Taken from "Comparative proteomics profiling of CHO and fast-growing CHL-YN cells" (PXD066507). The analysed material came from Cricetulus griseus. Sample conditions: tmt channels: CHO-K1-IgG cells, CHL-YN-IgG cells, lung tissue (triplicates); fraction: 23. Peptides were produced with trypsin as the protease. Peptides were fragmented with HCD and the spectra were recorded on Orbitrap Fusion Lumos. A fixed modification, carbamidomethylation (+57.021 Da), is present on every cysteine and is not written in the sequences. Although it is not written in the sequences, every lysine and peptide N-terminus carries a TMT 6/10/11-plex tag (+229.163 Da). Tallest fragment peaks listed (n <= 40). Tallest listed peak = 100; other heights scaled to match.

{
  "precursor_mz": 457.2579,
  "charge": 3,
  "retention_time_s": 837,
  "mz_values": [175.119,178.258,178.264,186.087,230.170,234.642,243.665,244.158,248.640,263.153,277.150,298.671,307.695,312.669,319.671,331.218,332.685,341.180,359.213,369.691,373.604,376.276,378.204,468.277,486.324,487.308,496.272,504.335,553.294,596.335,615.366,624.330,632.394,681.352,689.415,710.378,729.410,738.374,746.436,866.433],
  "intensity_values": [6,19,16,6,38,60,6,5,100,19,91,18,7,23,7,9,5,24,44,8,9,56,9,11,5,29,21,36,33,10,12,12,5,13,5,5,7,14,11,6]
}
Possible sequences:
#1 EHGAGGQQK - 0.99
Elemental formula: C52[13C]8H98N16[15N]2O18
Calculated monoisotopic mass: 1368.7516 Da
Precursor error: +0.2 ppm
Share of listed intensity explained: 78%
Bond coverage: 8 of 8
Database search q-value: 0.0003
Order not shown by the fragments: none
Annotation: 186.087 int(GQ), 230.170 intact tag, 244.158 y2-NH3 2+, 248.640 b2 2+, 277.150 b3 2+, 312.669 b4 2+, 331.218 a1, 341.180 b5 2+, 359.213 b1, 369.691 b6 2+, 376.276 y1, 468.277 a2, 486.324 y2-H2O, 487.308 y2-NH3, 496.272 b2, 504.335 y2, 553.294 b3, 596.335 a4, 615.366 y3-NH3, 624.330 b4, 632.394 y3, 681.352 b5, 689.415 y4, 710.378 a6, 729.410 y5-NH3, 738.374 b6, 746.436 y5, 866.433 b7